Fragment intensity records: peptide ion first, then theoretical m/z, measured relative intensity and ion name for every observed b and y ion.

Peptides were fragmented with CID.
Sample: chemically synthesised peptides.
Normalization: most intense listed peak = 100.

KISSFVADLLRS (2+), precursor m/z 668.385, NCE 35
242.186	5	b2
262.151	3	y2
329.218	4	b3
375.235	5	y3
416.250	3	b4
460.764	2	y8^2+
481.271	4	b9^2+
488.319	48	y4
504.280	5	y9^2+
537.813	9	b10^2+
547.796	4	y10^2+
563.319	10	b5
603.346	29	y5
604.338	11	y11^2+
615.864	58	b11^2+
662.387	3	b6
674.383	18	y6
733.424	6	b7
773.452	32	y7
848.451	34	b8
920.520	24	y8
961.535	5	b9
1007.552	19	y9
1074.619	11	b10
1094.584	100	y10
1207.668	35	y11

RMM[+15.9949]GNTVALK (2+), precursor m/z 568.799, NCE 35
260.197	24	y2
288.149	2	b2
331.234	25	y3
354.152	6	b6^2+
403.686	14	b7^2+
425.229	1	y8^2+
430.302	34	y4
435.184	2	b3
439.205	12	b8^2+
490.749	2	y9^2+
495.747	4	b9^2+
531.350	3	y5
606.249	4	b5
702.414	2	y7
707.296	18	b6
806.365	42	b7
849.450	6	y8
877.402	100	b8
980.490	4	y9
990.486	79	b9

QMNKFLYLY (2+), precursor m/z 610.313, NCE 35
182.081	11	y1
260.106	2	b2
295.165	27	y2
374.149	2	b3
458.229	15	y3
463.234	22	b7^2+
480.763	2	y7^2+
502.244	6	b4
519.776	100	b8^2+
546.283	2	y8^2+
571.313	5	y4
649.313	2	b5
718.381	3	y5
762.397	12	b6
925.460	38	b7
960.519	5	y7
1038.544	18	b8

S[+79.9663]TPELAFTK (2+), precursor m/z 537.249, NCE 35
248.160	1	y2
269.053	2	b2
395.229	4	y3
403.226	16	y7^2+
466.266	100	y4
495.149	1	b4
579.350	2	y5
608.233	1	b5
679.270	1	b6
708.393	1	y6
805.445	12	y7

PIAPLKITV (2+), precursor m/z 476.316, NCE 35
211.144	38	b2
219.134	8	y2
282.181	42	b3
332.218	2	y3
335.729	1	y6^2+
367.252	2	b7^2+
371.247	4	y7^2+
417.776	17	b8^2+
460.313	3	y4
492.318	4	b5
573.397	1	y5
620.413	5	b6
670.450	65	y6
733.497	9	b7
741.487	100	y7
834.545	6	b8
854.571	4	y8

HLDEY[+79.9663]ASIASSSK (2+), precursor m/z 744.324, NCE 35
234.145	9	y2
251.150	30	b2
296.669	5	y6^2+
321.177	8	y3
340.185	3	y7^2+
366.177	12	b3
375.703	3	y8^2+
405.147	3	b6^2+
408.209	10	y4
448.663	2	b7^2+
479.246	27	y5
495.220	7	b4
497.218	8	y9^2+
505.205	3	b8^2+
540.724	5	b9^2+
561.739	7	y10^2+
584.240	3	b10^2+
592.330	14	y6
619.253	7	y11^2+
627.756	5	b11^2+
671.272	10	b12^2+
675.795	13	y12^2+
679.362	15	y7
750.399	3	y8
809.287	5	b6
896.319	7	b7
993.429	14	y9
1009.403	24	b8
1080.440	23	b9
1122.471	13	y10
1167.472	4	b10
1237.498	100	y11
1254.504	8	b11
1341.536	9	b12
1350.583	20	y12

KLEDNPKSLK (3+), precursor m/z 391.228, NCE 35
147.113	4	y1
242.186	1	b2
243.632	1	b4^2+
260.197	3	y2
286.692	6	y5^2+
343.713	100	y6^2+
347.229	12	y3
371.229	6	b3
401.227	1	y7^2+
413.227	2	b7^2+
456.743	8	b8^2+
486.256	52	b4
513.285	5	b9^2+
522.290	6	y9^2+
600.299	3	b5

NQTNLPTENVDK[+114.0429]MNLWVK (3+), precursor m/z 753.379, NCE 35
243.109	15	b2
246.181	5	y2
330.197	1	y5^2+
344.156	4	b3
395.718	3	y6^2+
432.261	13	y3
458.199	5	b4
516.787	10	y7^2+
545.345	10	y4
571.283	32	b5
574.300	13	y8^2+
623.834	11	y9^2+
659.388	13	y5
668.336	13	b6
680.856	11	y10^2+
734.855	62	b12^2+
745.377	30	y11^2+
769.384	5	b7
790.428	9	y6
795.901	4	y12^2+
800.375	3	b13^2+
844.427	81	y13^2+
857.397	8	b14^2+
898.427	10	b8
900.969	48	y14^2+
913.939	8	b15^2+
957.991	43	y15^2+
1006.978	8	b16^2+
1008.515	100	y16^2+
1012.469	10	b9
1032.566	7	y7
1056.513	6	b17^2+
1072.544	4	y17^2+
1111.538	2	b10
1147.593	6	y8
1226.565	4	b11
1246.661	2	y9
1360.704	4	y10